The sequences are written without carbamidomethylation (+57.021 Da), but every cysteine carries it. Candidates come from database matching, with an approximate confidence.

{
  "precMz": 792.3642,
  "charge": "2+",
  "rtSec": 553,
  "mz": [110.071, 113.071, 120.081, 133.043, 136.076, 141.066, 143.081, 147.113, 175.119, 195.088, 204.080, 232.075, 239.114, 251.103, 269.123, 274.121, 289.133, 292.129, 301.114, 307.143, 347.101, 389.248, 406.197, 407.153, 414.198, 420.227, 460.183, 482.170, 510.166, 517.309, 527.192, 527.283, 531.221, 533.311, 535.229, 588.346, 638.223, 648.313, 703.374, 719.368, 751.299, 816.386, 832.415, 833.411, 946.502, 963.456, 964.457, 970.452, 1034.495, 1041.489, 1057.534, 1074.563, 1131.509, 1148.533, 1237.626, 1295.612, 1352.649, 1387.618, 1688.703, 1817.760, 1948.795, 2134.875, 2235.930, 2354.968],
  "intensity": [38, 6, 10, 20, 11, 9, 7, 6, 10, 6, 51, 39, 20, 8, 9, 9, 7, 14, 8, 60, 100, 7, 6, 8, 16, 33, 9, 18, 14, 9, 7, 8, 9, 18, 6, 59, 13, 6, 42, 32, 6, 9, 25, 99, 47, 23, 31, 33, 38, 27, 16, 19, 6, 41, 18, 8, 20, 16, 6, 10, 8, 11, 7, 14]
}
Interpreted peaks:
147.113 → y(1)+ +K
307.143 → y(2)+ +C
420.227 → y(3)+ +I
533.311 → y(4)+ +I
719.368 → y(6)+ +GE
833.411 → y(7)+ +N
946.502 → y(8)+ +I
1074.563 → y(9)+ +Q
1237.626 → y(10)+ +Y
1352.649 → y(11)+ +D
232.075 → b(2)+ +CA
347.101 → b(3)+ +D
510.166 → b(4)+ +Y
638.223 → b(5)+ +Q
289.133 → y(2)-H2O+
816.386 → y(7)-NH3+
1057.534 → y(9)-NH3+
133.043 → a(1)+
204.080 → a(2)+
482.170 → a(4)+
274.121 → int IC
292.129 → int YQ
301.114 → int NGE
407.153 → int DYQ
414.198 → int INGE
136.076 → immonium Y
Top hit: CADYQINGEIICK (99%)
Calculated monoisotopic mass: 1582.7120 Da
Backbone bonds with an ion: 10 of 12
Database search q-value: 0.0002
Observed mass: 1582.714 Da
Stretches of unproven order: C1-A2, G8-E9

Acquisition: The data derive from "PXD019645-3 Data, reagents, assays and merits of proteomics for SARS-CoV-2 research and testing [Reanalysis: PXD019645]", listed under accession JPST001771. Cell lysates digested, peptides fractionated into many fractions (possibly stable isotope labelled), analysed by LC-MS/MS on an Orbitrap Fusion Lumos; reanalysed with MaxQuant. The sample: material: cells. The protease here was trypsin. Measurements were performed with Orbitrap Fusion Lumos as the instrument.